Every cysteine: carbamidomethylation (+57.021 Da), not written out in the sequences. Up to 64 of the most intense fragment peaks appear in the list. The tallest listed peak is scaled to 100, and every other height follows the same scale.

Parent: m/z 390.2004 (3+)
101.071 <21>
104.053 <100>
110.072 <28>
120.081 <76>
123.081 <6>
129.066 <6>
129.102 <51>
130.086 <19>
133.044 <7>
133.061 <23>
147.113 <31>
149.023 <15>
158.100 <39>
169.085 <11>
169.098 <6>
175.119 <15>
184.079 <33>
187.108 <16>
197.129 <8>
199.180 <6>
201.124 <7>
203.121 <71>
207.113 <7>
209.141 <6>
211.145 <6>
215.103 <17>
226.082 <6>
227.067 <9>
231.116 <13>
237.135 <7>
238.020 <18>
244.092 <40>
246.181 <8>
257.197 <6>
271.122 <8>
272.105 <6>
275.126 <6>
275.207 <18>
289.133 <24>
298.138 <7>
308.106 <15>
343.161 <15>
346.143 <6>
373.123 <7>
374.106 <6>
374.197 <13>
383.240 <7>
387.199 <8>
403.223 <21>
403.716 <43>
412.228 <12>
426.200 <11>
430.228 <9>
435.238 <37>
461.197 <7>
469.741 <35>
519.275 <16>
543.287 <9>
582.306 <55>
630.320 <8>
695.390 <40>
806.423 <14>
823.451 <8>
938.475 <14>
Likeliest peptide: MVDQLFCKK 99%
Modifications: only the fixed ones; Intensity explained: 67%; Neutral mass: 1167.579 Da; Order taken from the database: none
Fragment assignments: 147.113 (y1); 275.207 (y2); 435.238 (y3); 582.306 (y4); 695.390 (y5); 823.451 (y6); 412.228 (y6++); 938.475 (y7); 469.741 (y7++); 519.275 (y8++); 231.116 (b2); 346.143 (b3); 129.102 (y1-H2O); 130.086 (y1-NH3); 257.197 (y2-H2O); 806.423 (y6-NH3); 403.716 (y6-NH3++); 203.121 (a2); 187.108 (int VD-CO); 215.103 (int VD); 244.092 (int DQ); 289.133 (int CK); 308.106 (int FC); 343.161 (int VDQ); 101.071 (imm(Q)); 104.053 (imm(M)); 120.081 (imm(F)); 133.044 (imm(C(cam)))

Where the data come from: The biological material was derived from Homo sapiens. Affinity or immunoprecipitation of ASK complexes from cell lysates, tryptic digestion, stable isotope-labelled peptide standards; size exclusion fractionation; LC-MS/MS on Q Exactive Plus with discovery and parallel reaction monitoring acquisition. Sample details: tag: FLAG. Protease used: trypsin. The fragments were produced by HCD.